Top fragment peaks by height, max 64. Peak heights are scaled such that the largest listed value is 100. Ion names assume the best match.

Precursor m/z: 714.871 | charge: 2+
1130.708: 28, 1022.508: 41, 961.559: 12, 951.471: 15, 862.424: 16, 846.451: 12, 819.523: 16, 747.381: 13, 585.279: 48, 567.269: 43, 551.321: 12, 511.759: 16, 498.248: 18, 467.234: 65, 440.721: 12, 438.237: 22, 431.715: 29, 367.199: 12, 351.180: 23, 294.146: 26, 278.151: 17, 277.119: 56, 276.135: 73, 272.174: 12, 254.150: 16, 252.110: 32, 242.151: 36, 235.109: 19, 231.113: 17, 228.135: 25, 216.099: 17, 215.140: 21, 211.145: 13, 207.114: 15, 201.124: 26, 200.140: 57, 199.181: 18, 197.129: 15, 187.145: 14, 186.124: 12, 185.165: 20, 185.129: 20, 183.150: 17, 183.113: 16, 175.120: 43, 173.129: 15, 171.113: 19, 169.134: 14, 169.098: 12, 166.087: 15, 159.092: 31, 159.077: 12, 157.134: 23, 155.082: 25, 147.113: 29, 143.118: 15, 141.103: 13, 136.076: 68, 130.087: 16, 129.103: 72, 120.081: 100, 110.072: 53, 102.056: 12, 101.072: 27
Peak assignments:
y1 +F: 166.087
y2 +Q: 294.146
b2 +HN: 252.110
b3 +V: 351.180
b4 +F: 498.248
b5 +S: 585.279
b8(2+) +PPT: 440.721
b9 +A: 951.471
b10 +A: 1022.508
b10(2+): 511.759
y2-18: 276.135
y2-17: 277.119
b5-18: 567.269
b8-18: 862.424
b8-18(2+): 431.715
b9-18(2+): 467.234
int(PPTA): 367.199
int(PPTAA): 438.237
int(PPTAAL): 551.321
imm Q: 101.072
imm H: 110.072
imm F: 120.081
Likeliest peptide: HNVFSPPTAALQF [very strong, 99%]
Formula: C67H97N17O18
Explained intensity: 45%
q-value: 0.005
Measured neutral mass: 1427.727 Da
Peptide ends: one end was not made by the enzyme
Order not fixed by the main ion series: H1-N2, P6-T8

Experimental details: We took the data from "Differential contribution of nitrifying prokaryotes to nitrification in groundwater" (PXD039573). Sample details: material: groundwater filter biomass (0.2 µm); setting: karstic carbonate rock aquifer groundwater; extract: phenol-chloroform protein extract, in-gel tryptic digest. Protease for the digest: trypsin. Measured on Q Exactive HF (HCD).